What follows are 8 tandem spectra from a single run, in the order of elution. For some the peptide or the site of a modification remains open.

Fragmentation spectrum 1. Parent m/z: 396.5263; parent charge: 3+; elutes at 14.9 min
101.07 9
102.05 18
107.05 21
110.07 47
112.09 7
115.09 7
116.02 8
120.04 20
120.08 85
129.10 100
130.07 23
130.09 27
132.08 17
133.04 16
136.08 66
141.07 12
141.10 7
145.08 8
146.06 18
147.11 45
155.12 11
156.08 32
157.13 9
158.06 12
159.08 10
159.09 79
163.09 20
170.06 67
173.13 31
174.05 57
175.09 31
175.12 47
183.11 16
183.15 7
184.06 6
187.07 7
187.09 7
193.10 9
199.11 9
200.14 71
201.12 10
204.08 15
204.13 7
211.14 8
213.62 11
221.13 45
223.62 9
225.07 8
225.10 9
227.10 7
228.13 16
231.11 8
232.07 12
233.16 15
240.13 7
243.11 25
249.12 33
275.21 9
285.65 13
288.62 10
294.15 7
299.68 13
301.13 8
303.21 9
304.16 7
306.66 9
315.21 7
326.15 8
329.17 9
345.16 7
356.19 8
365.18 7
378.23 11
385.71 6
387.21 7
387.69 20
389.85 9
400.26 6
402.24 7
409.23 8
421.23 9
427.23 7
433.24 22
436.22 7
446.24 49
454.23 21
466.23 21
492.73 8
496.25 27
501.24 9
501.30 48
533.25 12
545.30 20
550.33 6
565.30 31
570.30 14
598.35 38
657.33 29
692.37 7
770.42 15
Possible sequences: no peptide assigned

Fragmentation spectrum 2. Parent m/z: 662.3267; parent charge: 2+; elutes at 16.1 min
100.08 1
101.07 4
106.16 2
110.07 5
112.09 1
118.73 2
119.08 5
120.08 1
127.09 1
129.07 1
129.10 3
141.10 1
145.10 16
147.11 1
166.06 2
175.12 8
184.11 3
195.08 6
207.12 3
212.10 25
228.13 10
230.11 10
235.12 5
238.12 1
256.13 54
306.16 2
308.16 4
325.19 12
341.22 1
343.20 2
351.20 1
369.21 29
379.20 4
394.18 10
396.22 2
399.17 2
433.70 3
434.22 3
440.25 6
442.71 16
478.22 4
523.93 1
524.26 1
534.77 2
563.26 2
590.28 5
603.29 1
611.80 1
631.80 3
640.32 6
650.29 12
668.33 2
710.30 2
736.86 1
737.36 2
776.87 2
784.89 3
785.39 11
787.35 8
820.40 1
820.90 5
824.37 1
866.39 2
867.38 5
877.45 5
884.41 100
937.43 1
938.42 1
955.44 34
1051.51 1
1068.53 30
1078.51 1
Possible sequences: {"[+26.0157]-TQLAPHSEQMR": 0.75, "another sequence or form": 0.25}
Peaks accounted for:
884.41: y7
256.13: b2
955.44: y8
1068.53: y9
369.21: b3
442.71: y7++
650.29: y5
394.18: y6++
228.13: a2
787.35: y6
175.12: y1
440.25: b4
235.12: int(PH)
867.38: y7-NH3
110.07: imm. H
590.28: y10-NH3++
478.22: y8++
101.07: imm. Q
433.70: y7-H2O++
207.12: int(PH-CO)
434.22: y3
563.26: y4
866.39: y7-H2O
306.16: y2
710.30: int(PHSEQM)
534.77: y9++
351.20: b3-H2O
937.43: y8-H2O
100.08: a1
938.42: y8-NH3
1051.51: y9-NH3
341.22: a3
238.12: b2-H2O
112.09: imm. R-NH3

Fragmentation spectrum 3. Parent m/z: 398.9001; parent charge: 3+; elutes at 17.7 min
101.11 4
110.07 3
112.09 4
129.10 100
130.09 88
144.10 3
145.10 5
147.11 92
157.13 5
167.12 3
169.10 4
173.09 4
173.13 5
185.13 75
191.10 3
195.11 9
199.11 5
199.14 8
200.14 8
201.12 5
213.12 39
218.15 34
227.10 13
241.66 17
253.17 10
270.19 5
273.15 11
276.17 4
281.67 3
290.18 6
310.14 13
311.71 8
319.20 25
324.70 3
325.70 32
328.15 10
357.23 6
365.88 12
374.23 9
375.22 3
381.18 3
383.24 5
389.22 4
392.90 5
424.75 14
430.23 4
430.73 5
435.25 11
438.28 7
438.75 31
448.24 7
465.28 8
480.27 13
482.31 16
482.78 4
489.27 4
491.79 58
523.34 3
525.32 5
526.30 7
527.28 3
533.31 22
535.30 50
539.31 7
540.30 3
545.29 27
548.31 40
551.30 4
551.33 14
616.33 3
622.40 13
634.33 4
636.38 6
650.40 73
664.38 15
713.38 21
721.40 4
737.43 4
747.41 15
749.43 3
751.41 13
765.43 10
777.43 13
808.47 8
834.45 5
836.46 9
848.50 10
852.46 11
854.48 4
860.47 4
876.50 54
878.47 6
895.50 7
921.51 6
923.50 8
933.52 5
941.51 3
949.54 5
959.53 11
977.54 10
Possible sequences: {"[+26.0157]-VSIRPAPETAK": 0.85, "another sequence or form": 0.15}
Modified residues: an acetaldehyde adduct on the N-terminus
Matched intensity: 76%
Bond coverage: 10 of 10
Peaks accounted for:
129.10: y1-H2O
147.11: y1
130.09: y1-NH3
185.13: a2
650.40: b6
491.79: y9++
876.50: b8
535.30: y10++
213.12: b2
218.15: y2
325.70: b6++
438.75: b8++
545.29: y5
319.20: y3
713.38: y7
241.66: b4++
482.31: b4
622.40: a6
227.10: int(PE)
310.14: int(PET-H2O)
480.27: b9-H2O++
959.53: b9-H2O
435.25: y8++
852.46: y8-NH3
273.15: y5++
848.50: a8
328.15: int(PET)
977.54: b9
374.23: b7++
195.11: b2-H2O
465.28: b4-NH3
200.14: y2-H2O
448.24: y4
438.28: int(IRPA)
526.30: y10-H2O++
290.18: b5++
357.23: int(SIR)
199.11: int(PE-CO)
270.19: int(IR)
949.54: a9
201.12: y2-NH3
145.10: int(TA-CO)
392.90: precursor-H2O+++
169.10: int(PA)
101.11: imm. K
173.09: int(TA)
112.09: imm. R-NH3
482.78: y9-H2O++
489.27: b9++
430.23: y4-H2O
616.33: y6
527.28: y5-H2O
281.67: b5-NH3++

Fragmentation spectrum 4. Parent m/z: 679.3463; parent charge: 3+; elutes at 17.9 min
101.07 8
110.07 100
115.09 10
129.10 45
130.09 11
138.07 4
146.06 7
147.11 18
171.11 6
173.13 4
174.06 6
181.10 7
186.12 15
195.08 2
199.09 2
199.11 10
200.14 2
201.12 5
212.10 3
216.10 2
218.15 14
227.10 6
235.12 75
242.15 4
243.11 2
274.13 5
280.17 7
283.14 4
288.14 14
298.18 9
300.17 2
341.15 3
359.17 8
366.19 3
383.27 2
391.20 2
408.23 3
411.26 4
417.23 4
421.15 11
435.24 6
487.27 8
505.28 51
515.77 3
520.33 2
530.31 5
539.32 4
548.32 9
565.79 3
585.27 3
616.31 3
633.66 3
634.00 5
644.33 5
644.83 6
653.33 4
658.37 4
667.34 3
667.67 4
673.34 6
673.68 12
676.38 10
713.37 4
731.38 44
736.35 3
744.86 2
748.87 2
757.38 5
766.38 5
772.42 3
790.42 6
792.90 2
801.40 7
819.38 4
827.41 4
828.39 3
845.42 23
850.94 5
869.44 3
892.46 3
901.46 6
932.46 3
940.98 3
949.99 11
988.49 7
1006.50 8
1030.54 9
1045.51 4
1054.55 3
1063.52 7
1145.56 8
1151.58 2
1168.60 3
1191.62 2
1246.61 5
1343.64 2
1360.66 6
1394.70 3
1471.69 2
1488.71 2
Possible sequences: {"HPTVLQNTDGKNPEPW[+3.9949]AK": 0.90}
Modified residues: oxidation to kynurenine on W16
Matched intensity: 89%
Bond coverage: 16 of 17
Peaks accounted for:
110.07: imm. H
235.12: b2
505.28: y4
129.10: y1-H2O
731.38: y6
845.42: y7
147.11: y1
186.12: int(GK)
218.15: y2
288.14: int(PW[+3.9949])
673.68: precursor-NH3+++
130.09: y1-NH3
949.99: y17++
676.38: b6
199.11: int(PT)
298.18: int(PTV)
548.32: b5
1030.54: y9
359.17: int(PW[+3.9949]A)
101.07: imm. Q
1145.56: y10
487.27: y4-H2O
1006.50: b9
988.49: b9-H2O
181.10: int(PT-H2O)
1063.52: b10
280.17: int(PTV-H2O)
801.40: y14++
790.42: b7
1360.66: y12
435.24: b4
644.83: b12-H2O++ 13C
673.34: precursor-H2O+++
901.46: y16++
171.11: int(PT-CO)
227.10: int(PE)
530.31: b5-H2O
201.12: y2-NH3
757.38: b14-H2O++
1246.61: y11
850.94: y15++
644.33: b12-H2O++
634.00: y17+++ 13C
766.38: b14++
411.26: int(PTVL)
713.37: y6-H2O
242.15: int(LQ)
658.37: b6-H2O
827.41: y7-H2O
1045.51: b10-H2O
417.23: b4-H2O
653.33: b12++
539.32: int(PTVLQ)
633.66: y17+++
892.46: y16-H2O++
736.35: y13-NH3++
408.23: y3
828.39: y7-NH3
772.42: b7-H2O
940.98: y17-H2O++
585.27: int(PEPW[+3.9949]A)
366.19: y6++
515.77: y9++
212.10: int(NP)
616.31: y5-H2O
341.15: int(NPE)
1471.69: y13-NH3
200.14: y2-H2O
391.20: y3-NH3
243.11: int(QN)
1343.64: y12-NH3
520.33: a5
216.10: int(NT)
1191.62: b11
1488.71: y13
744.86: y13++
300.17: int(GKN)
792.90: y14-NH3++

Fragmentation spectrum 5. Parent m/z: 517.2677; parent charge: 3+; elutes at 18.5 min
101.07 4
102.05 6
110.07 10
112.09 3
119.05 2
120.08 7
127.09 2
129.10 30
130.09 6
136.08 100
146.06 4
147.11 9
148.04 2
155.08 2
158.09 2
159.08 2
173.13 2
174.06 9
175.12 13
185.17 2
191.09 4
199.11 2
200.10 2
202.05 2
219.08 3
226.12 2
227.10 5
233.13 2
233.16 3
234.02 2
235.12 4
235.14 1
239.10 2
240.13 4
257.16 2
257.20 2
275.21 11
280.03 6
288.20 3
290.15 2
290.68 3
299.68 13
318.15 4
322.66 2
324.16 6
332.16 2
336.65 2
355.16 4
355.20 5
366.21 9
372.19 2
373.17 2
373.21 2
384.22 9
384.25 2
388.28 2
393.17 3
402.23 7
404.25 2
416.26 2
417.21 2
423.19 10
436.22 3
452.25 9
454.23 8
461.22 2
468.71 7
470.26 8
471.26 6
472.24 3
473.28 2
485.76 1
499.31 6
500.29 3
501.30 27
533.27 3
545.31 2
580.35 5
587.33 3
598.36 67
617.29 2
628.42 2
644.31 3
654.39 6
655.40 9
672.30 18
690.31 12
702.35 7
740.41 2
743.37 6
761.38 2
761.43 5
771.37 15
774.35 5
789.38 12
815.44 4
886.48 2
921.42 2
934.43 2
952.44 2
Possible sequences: {"EDKVW[+31.9898]VYPPEKK": 0.90}
Modified residues: dioxidation on W5
Matched intensity: 60%
Bond coverage: 9 of 11
Peaks accounted for:
136.08: imm. Y
598.36: y5
129.10: y1-H2O
501.30: y4
672.30: b5-H2O
771.37: b6-H2O
299.68: y5++
789.38: b6
690.31: b5
275.21: y2
147.11: y1
452.25: int(PPEK)
454.23: b4-H2O
102.05: a1
130.09: y1-NH3
324.16: int(PPE)
580.35: y5-H2O
355.20: int(PEK)
227.10: int(PE)
355.16: b3-H2O
318.15: int(VW[+31.9898])
290.68: y5-H2O++
472.24: b4
199.11: int(PE-CO)
952.44: b7
336.65: b5-H2O++
417.21: int(VW[+31.9898]V)
290.15: int(VW[+31.9898]-CO)
545.31: int(KVW[+31.9898]V)
404.25: y3
257.20: y2-H2O
373.17: b3
934.43: b7-H2O

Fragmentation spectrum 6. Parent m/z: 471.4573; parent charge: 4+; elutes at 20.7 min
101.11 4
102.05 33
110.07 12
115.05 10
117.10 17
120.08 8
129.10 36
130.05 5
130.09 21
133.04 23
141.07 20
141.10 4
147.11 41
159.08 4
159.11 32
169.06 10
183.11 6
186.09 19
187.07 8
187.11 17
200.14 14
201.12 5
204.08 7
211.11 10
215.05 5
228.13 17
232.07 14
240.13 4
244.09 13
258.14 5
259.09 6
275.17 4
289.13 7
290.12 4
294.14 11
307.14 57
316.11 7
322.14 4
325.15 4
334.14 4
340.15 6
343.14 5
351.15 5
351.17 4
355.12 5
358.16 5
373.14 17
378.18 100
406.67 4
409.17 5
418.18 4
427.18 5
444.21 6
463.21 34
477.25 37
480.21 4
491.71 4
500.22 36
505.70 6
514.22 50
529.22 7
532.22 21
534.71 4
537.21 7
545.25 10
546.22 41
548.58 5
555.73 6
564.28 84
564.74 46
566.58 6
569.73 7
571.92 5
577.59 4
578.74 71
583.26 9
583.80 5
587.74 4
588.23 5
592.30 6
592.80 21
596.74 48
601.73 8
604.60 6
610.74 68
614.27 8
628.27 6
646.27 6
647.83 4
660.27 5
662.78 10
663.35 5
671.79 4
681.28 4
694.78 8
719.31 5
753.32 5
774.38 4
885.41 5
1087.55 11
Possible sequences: {"ANLM[+15.9949]HNLGGEEVSVAC[+57.0215]K, carrying a calcium ion in place of two protons (+37.947 Da) at an undetermined site": 0.85, "another sequence or form": 0.15}
Peaks accounted for:
378.18: y3
564.28: y5
610.74: b11++
307.14: y2
147.11: y1
546.22: b10++
477.25: y4
129.10: y1-H2O
102.05: imm. E
133.04: imm. C(cam)
130.09: y1-NH3
186.09: b2
228.13: int(LGG)
110.07: imm. H
169.06: b2-NH3
583.26: b5
601.73: b11-H2O++
694.78: b13-H2O++
289.13: y2-H2O
537.21: y10++
604.60: y16+++
340.15: b6-H2O++
566.58: y15+++
628.27: precursor+++
663.35: y6
719.31: y13++
258.14: int(SVA)
660.27: b12++
753.32: b14++
290.12: y2-NH3
418.18: int(SVAC[+57.0215])
101.11: imm. K
240.13: int(SVA-H2O)
774.38: y7-H2O

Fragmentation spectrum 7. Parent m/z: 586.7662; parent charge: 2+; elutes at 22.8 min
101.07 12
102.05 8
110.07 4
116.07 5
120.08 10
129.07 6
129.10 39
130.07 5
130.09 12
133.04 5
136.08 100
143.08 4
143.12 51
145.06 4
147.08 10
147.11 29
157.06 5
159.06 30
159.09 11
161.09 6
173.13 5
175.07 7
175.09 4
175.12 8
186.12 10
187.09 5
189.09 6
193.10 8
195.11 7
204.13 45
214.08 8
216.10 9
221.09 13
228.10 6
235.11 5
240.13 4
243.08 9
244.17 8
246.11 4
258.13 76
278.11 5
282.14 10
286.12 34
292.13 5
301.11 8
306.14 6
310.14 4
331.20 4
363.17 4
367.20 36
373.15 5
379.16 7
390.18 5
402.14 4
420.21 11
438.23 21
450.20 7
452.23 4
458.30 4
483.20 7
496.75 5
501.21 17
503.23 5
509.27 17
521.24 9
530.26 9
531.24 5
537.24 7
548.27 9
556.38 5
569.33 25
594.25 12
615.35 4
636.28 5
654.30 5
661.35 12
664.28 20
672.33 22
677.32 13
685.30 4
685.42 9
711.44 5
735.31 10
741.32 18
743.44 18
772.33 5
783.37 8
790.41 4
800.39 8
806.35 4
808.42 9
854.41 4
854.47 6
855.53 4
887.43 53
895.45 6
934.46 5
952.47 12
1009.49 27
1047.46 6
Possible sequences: {"SSGSLFN[+0.9840]NAM[+15.9949]K": 0.40, "SSGSLFNN[+0.9840]AM[+15.9949]K": 0.40, "another sequence or form": 0.20}
Peaks accounted for (first sequence):
129.10: y1-H2O
147.11: y1
741.32: y6
677.32: y6-CH4SO
130.09: y1-NH3
594.25: y5
120.08: imm. F
147.08: a2
530.26: y5-CH4SO
214.08: b3-H2O
301.11: b4-H2O
175.07: b2
934.46: y9-CH4SO
157.06: b2-H2O
854.41: y7
790.41: y7-CH4SO

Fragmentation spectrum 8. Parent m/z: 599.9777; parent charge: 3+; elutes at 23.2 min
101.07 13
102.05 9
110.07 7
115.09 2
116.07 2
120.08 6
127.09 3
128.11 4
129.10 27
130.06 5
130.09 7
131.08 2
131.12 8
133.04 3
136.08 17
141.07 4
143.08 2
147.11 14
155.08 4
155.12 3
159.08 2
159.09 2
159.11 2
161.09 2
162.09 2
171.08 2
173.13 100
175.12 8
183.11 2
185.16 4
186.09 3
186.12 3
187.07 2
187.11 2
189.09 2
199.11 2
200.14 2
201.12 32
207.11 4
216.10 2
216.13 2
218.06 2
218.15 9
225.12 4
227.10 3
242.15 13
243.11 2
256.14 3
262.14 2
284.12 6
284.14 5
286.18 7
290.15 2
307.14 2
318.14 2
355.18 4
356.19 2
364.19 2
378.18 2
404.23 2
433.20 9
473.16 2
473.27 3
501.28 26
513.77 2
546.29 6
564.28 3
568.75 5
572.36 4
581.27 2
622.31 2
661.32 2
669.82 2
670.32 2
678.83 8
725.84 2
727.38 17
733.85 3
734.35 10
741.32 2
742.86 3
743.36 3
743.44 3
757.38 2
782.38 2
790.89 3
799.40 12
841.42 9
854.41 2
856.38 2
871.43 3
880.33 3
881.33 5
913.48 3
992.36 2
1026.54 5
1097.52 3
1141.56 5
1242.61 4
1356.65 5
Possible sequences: {"TVLQNTDGKNPEPWAK": 0.99}
Modified residues: none
Matched intensity: 65%
Bond coverage: 12 of 15
Peaks accounted for:
173.13: a2
201.12: b2
129.10: y1-H2O
501.28: y4
727.38: y6
147.11: y1
101.07: imm. Q
242.15: int(LQ)
799.40: y14++
734.35: y13-NH3++
218.15: y2
841.42: y7
102.05: imm. E
678.83: y12++
130.09: y1-NH3
1356.65: y12
1026.54: y9
1141.56: y10
284.14: int(PW)
355.18: int(PWA)
1242.61: y11
256.14: int(PW-CO)
743.36: y13++ 13C
733.85: y13-H2O++
742.86: y13++
227.10: int(PE)
186.12: int(GK)
790.89: b14++
183.11: b2-H2O
404.23: y3
670.32: y12-NH3++
216.10: int(NT)
199.11: int(PE-CO)
200.14: y2-H2O
243.11: int(QN)
159.09: imm. W
581.27: int(PEPWA)
356.19: int(LQN)
669.82: y12-H2O++
364.19: y6++
513.77: y9++

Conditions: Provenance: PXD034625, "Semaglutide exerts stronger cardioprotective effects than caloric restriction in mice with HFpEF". The sample under study is from Mus musculus. Sample details: material: blood plasma. Peptides were generated by digestion with trypsin. The spectra were recorded with HCD fragmentation.